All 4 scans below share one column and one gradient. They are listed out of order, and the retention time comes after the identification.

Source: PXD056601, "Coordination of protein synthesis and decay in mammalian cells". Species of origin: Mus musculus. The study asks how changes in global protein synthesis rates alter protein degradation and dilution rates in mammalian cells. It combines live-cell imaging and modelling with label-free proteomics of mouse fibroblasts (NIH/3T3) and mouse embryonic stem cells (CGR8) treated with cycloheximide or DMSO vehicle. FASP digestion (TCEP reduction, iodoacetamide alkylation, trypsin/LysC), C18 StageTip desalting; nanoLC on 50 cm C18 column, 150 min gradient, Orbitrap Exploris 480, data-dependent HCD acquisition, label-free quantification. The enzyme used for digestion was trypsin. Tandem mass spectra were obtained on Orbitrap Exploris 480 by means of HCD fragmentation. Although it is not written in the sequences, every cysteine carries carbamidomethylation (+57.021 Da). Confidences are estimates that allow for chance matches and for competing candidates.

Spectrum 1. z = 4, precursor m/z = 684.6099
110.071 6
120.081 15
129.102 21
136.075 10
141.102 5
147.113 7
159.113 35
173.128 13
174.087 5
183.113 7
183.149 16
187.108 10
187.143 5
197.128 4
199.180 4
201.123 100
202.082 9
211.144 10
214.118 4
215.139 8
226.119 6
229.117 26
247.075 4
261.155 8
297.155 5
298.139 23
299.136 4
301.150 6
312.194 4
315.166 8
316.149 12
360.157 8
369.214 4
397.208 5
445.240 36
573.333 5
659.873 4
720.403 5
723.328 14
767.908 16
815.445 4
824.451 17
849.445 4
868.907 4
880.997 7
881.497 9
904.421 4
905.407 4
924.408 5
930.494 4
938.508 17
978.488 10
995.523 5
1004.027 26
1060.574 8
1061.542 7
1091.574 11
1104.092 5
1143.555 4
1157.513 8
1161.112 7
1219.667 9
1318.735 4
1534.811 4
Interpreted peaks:
ion	m/z
y1	147.113
y2	261.155
y4	445.240
y5	573.333
y6	720.403
y7	849.445
y8	978.488
y9	1091.574
y10	1219.667
y11	1318.735
y11²⁺	659.873
y13	1534.811
y13²⁺	767.908
y14²⁺	824.451
y15²⁺	880.997
y16²⁺	938.508
y17²⁺	1004.027
y18²⁺	1060.574
y19²⁺	1104.092
y20²⁺	1161.112
b2	229.117
b3	316.149
y1-H2O	129.102
y4-H2O²⁺	214.118
y14-H2O²⁺	815.445
b3-H2O	298.139
b4-H2O	397.208
a2	201.123
SV-CO internal	159.113
NS-CO internal	174.087
SV internal	187.108
NS internal	202.082
MD internal	247.075
NSL-H2O internal	297.155
PSN internal	299.136
SVN internal	301.150
NSL internal	315.166
LMD internal	360.157
imm(F)	120.081
y15²⁺ isotope	881.497
Possible peptides:
* DLSVNSLMDILSEVKIEEFKPSNK, probability 0.99
RT (min): 131.5

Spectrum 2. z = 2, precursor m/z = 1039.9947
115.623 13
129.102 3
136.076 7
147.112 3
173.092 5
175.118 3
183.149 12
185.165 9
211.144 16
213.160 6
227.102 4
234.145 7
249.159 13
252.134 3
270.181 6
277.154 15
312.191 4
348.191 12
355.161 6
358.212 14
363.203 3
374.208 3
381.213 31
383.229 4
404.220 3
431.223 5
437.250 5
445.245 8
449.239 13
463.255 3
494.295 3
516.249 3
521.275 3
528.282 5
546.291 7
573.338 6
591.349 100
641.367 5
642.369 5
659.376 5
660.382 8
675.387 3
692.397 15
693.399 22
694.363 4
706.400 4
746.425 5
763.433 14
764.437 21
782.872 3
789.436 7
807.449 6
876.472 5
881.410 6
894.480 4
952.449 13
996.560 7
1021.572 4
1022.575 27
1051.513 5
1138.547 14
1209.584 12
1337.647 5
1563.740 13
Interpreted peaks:
ion	m/z
y1	175.118
y3	437.250
y7	881.410
y8	952.449
y9	1051.513
y10	1138.547
y11	1209.584
y12	1337.647
y14	1563.740
b2	213.160
b3	270.181
b5	516.249
a2	185.165
imm(Y)	136.076
Possible peptides:
* LVGMDPEQASVANQSDYVR, probability 0.99
RT (min): 87.6

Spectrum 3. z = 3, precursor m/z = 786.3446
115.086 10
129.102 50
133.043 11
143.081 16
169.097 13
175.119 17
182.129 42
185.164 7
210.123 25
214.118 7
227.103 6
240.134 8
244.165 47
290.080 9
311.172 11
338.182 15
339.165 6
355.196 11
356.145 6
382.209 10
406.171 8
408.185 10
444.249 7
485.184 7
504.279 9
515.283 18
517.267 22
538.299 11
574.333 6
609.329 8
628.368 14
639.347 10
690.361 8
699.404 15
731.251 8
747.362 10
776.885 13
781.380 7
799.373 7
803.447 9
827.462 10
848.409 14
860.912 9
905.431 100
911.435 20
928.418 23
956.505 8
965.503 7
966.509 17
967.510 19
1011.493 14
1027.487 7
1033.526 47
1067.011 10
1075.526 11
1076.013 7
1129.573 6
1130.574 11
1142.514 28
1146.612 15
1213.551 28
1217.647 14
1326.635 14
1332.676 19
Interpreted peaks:
ion	m/z
y2	244.165
y4	444.249
y5	515.283
y6	628.368
y7	699.404
y8	827.462
y9	956.505
b2	143.081
b3	214.118
b4	311.172
b5	382.209
y1-H2O	129.102
y3-H2O	355.196
a2	115.086
imm(C(cam))	133.043
Possible peptides:
* AAAPAPEEEMDECEQALAAEPK, probability 0.99
RT (min): 91.2

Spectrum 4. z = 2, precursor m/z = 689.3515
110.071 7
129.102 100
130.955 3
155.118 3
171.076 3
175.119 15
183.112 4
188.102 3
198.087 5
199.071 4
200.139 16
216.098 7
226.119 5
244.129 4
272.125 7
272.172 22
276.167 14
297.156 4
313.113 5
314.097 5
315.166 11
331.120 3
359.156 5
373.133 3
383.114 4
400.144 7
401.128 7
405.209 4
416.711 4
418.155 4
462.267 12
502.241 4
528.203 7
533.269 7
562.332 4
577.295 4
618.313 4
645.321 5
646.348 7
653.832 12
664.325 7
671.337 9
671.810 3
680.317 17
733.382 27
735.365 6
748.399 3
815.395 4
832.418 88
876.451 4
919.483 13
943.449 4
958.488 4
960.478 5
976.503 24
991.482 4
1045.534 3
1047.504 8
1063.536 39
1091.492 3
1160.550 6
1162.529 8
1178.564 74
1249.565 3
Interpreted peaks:
ion	m/z
y1	175.119
y2	276.167
y3	405.209
y4	533.269
y5	646.348
y6	733.382
y8	919.483
y9	976.503
y10	1063.536
y11	1178.564
y12²⁺	653.832
b2	200.139
b3	315.166
b7	645.321
y9-H2O	958.488
y10-H2O	1045.534
y11-H2O	1160.550
b2-NH3	183.112
b3-H2O	297.156
KD internal	244.129
QET internal	359.156
Possible peptides:
* AKDSGSVSLQETR, probability 0.99
RT (min): 44.1